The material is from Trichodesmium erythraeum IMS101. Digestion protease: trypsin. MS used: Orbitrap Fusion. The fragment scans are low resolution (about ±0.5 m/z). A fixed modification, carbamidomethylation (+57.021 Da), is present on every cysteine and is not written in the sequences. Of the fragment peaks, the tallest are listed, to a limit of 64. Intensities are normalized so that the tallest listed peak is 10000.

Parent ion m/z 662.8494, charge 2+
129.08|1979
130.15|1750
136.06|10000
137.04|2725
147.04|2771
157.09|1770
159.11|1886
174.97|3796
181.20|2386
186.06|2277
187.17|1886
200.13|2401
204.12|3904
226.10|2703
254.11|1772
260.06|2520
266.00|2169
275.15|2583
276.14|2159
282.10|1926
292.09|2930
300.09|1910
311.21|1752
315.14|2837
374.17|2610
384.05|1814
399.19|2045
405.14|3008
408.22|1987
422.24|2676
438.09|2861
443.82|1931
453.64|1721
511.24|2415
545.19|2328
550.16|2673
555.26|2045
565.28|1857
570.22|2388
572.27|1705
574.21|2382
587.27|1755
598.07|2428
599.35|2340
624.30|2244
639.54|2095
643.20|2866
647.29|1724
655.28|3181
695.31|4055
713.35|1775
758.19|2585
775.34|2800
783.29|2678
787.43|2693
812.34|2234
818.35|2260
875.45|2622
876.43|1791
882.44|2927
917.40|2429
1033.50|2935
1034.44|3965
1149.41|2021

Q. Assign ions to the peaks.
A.
147.04	y1 +K
204.12	y2 +G
275.15	y3 +A
374.17	y4 +V
655.28	y7 +PAI
875.45	y9 +YG
1033.50	y11 +GT
292.09	b2 +YQ
129.08	y1-H2O
186.06	y2-H2O
695.31	y8-NH3
422.24	a4
876.43	y9 13C

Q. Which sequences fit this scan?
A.
#1 YQGTYGPAIVAGK: 99%

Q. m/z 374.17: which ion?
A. m/z 374.17 = y4; the last 4 residues (VAGK), charge 1+.

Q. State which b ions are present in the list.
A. b2.

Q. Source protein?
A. FAD dependent oxidoreductase (Tery_3278, Q10ZD4), residues 438 to 450.

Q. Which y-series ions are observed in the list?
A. y1, y2, y3, y4, y7, y9 and y11.